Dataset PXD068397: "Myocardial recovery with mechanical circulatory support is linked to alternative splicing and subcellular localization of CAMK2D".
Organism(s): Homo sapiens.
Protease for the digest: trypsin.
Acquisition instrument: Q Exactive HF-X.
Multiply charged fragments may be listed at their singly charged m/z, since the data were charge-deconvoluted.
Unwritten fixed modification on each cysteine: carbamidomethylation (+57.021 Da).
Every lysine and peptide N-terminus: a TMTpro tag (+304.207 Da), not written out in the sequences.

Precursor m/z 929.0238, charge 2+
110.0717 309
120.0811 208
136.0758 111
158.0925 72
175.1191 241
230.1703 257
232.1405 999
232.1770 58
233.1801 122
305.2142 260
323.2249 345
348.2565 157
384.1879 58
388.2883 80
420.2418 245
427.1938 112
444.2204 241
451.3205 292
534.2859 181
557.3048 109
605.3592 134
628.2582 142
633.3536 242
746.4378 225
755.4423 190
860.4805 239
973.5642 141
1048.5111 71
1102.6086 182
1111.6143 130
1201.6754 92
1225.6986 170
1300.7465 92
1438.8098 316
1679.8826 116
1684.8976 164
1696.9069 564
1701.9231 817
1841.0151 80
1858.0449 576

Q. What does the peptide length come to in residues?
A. Number of residues: 14.

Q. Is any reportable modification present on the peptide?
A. The answer is no.

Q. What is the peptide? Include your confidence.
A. DNVLNLEVVLPDGR (0.99)

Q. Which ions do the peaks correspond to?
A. 175.1191 y(1) +R, 232.1405 y(2) +G, 444.2204 y(4) +PD, 557.3048 y(5) +L, 755.4423 y(7) +VV, 1111.6143 y(10) +NLE, 420.2418 b(1) +D, 534.2859 b(2) +N, 633.3536 b(3) +V, 746.4378 b(4) +L, 860.4805 b(5) +N, 973.5642 b(6) +L, 1102.6086 b(7) +E, 1201.6754 b(8) +V, 1300.7465 b(9) +V, 158.0925 y(1)-NH3, 427.1938 y(4)-NH3, 605.3592 a(3), 305.2142 tag ion

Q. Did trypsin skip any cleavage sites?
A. None.

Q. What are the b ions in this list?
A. b1, b2, b3, b4, b5, b6, b7, b8 and b9.